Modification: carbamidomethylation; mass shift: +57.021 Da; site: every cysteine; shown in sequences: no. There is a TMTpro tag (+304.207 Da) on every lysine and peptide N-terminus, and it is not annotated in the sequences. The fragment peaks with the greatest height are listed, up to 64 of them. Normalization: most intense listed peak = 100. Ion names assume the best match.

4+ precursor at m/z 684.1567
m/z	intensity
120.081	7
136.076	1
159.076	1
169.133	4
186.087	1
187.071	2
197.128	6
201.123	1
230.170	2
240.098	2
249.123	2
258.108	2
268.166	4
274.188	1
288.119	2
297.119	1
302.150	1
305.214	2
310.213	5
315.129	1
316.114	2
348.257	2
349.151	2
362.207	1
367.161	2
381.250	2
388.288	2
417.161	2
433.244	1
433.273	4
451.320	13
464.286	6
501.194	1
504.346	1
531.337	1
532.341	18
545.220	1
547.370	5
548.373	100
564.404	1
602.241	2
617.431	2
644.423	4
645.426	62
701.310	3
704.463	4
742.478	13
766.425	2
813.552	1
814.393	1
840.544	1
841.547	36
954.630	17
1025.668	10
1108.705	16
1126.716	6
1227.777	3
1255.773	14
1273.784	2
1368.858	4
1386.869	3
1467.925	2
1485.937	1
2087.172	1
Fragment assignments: {"120.08": "immonium F", "159.08": "internal TG", "169.13": "internal PV-CO", "186.09": "internal QG", "187.07": "internal GE", "197.13": "internal PV", "201.12": "internal VT", "240.10": "internal EQ-H2O", "249.12": "internal TF", "258.11": "internal EQ", "288.12": "internal TGE", "297.12": "internal EQG-H2O", "305.21": "whole tag", "310.21": "internal VIP", "315.13": "internal EQG", "316.11": "internal GEE", "362.21": "internal TFI", "381.25": "internal AVIP", "417.16": "internal TGEE", "433.24": "internal LATF", "433.27": "b2", "451.32": "y1", "504.35": "a3", "532.34": "b3", "548.37": "y2", "617.43": "a4", "645.43": "b4", "704.46": "y4", "742.48": "b5", "813.55": "a6", "841.55": "b6", "954.63": "b7", "1025.67": "b8", "1108.71": "b9-H2O", "1126.72": "b9", "1255.77": "b10-H2O", "1273.78": "b10", "1368.86": "b11-H2O", "1386.87": "b11", "1467.93": "b12-H2O", "1485.94": "b12", "2087.17": "b18"}
Matches:
1. GAVIPVLATFIVTGEEQGVPK 0.99
Formula: C114[13C]14H211N25[15N]4O35 | Calculated mass: 2732.5973 Da | Precursor error: +0.1 ppm | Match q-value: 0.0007 | Protein: Methylmalonyl-CoA mutase, mitochondrial (Mmut, D3ZKG1) | Observed mass: 2732.598 Da | Specificity: one end was not made by the enzyme

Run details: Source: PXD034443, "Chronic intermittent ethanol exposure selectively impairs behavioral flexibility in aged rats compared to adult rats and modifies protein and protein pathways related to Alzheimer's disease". In terms of species, the sample is from Rattus norvegicus. The digesting enzyme was trypsin. Note that the instrument was Q Exactive HF.